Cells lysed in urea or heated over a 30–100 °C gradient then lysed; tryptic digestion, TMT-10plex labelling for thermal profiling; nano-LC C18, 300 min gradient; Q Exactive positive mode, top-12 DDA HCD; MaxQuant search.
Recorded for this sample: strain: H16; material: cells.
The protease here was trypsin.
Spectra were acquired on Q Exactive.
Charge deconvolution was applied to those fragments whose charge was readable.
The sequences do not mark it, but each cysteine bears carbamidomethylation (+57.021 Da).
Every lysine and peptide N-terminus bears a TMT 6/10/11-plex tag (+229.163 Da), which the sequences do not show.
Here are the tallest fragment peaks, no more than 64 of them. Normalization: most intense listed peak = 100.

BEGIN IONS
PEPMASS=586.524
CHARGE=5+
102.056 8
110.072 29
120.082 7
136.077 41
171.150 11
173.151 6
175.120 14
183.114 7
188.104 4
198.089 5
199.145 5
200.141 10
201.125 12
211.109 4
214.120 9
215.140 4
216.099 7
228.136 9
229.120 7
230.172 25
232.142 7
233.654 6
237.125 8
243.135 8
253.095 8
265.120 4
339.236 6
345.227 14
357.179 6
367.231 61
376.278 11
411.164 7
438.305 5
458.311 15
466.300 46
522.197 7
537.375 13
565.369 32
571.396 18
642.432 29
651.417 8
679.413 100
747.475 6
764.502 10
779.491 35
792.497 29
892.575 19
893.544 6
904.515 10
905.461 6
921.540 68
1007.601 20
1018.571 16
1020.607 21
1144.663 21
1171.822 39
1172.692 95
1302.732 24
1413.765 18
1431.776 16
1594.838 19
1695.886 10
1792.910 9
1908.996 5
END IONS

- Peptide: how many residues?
  24 amino acid residues.

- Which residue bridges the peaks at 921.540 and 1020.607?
  The gap comes to 99.067. The residue that fits is valine (V), residue mass 99.068.

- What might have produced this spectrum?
  HVVNLEVVNTYEGTHDIHALILGR
P(correct): 0.99

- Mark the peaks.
  102.056 = immonium E, 110.072 = immonium H, 136.077 = immonium Y, 171.150 = internal VV-CO, 175.120 = y1, 188.104 = internal NT-CO, 198.089 = internal NT-H2O, 199.145 = internal VV, 200.141 = internal NL-CO, 201.125 = internal EV-CO, 211.109 = internal EV-H2O, 214.120 = internal VN, 215.140 = internal LE-CO, 216.099 = internal NT, 228.136 = internal NL, 229.120 = internal EV, 230.172 = tag ion, 232.142 = y2, 233.654 = b2^2, 237.125 = internal TY-CO, 243.135 = internal LE, 253.095 = internal HD, 265.120 = internal TY, 339.236 = a1, 345.227 = y3, 357.179 = internal NLE, 367.231 = b1, 411.164 = internal GTHD, 438.305 = a2, 458.311 = y4, 466.300 = b2, 537.375 = a3, 565.369 = b3, 571.396 = y5, 642.432 = y6, 651.417 = a4, 679.413 = b4, 764.502 = a5, 779.491 = y7, 792.497 = b5, 892.575 = y8, 893.544 = a6, 904.515 = b6-NH3, 905.461 = y16^2, 921.540 = b6, 1007.601 = y9, 1020.607 = b7, 1144.663 = y10, 1302.732 = y12, 1413.765 = y13-H2O, 1431.776 = y13, 1594.838 = y14, 1695.886 = y15, 1792.910 = y16-NH3, 1908.996 = y17

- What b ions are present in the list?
  b1, b2, b3, b4, b5, b6 and b7.

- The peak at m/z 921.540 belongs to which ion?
  The ion observed at m/z 921.540 is b6. It represents the first 6 residues (HVVNLE), charge 1+.

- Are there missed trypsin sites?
  Zero.